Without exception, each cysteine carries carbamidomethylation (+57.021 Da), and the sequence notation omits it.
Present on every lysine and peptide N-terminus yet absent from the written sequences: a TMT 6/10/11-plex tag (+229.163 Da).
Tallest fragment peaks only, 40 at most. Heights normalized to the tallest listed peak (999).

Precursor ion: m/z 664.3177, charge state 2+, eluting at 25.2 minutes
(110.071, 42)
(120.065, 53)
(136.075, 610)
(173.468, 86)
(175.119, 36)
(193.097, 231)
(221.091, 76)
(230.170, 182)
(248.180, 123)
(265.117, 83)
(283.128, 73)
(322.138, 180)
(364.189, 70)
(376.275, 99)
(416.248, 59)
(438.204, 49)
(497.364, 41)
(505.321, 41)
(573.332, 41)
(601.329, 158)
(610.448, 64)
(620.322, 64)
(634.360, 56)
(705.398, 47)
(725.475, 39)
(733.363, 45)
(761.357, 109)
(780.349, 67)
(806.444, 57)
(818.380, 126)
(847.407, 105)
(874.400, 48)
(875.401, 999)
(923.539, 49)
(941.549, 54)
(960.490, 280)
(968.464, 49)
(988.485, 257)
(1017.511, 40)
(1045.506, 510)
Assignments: 120.065 y1 +T | 283.128 y2 +Y | 416.248 b1 +W | 601.329 b3 +GQ | 761.357 b4 +C | 818.380 b5 +G | 875.401 b6 +G | 988.485 b7 +I | 1045.506 b8 +G | 265.117 y2-H2O | 322.138 y3-H2O | 573.332 a3 | 733.363 a4 | 847.407 a6 | 960.490 a7 | 1017.511 a8 | 193.097 int. GY-CO | 221.091 int. GY | 136.075 immonium Y | 230.170 whole tag
Match: WGQCGGIGYT
Probability correct: 0.99
Other candidates: none found
Modified residues: only the fixed ones
Calculated monoisotopic mass: 1326.6230 Da
Precursor error: -1.6 ppm
Intensity explained: 78%
Backbone bonds with an ion: 8 of 9
Specificity: one end was not made by the enzyme
Order not fixed by the main ion series: G2-Q3

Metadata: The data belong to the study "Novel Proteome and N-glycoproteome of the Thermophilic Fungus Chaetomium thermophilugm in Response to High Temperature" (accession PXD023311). Origin (species): Thermochaetoides thermophila. The sample: strain: CGMCC 3.17990; material: mycelium; medium: CCM medium; time: 3 days growth; temperature: 30, 50 and 55 °C mixed in one TMT set; fraction: 10. Proteins were digested with trypsin. Instrument used: Q Exactive Plus. Fragmentation used: HCD.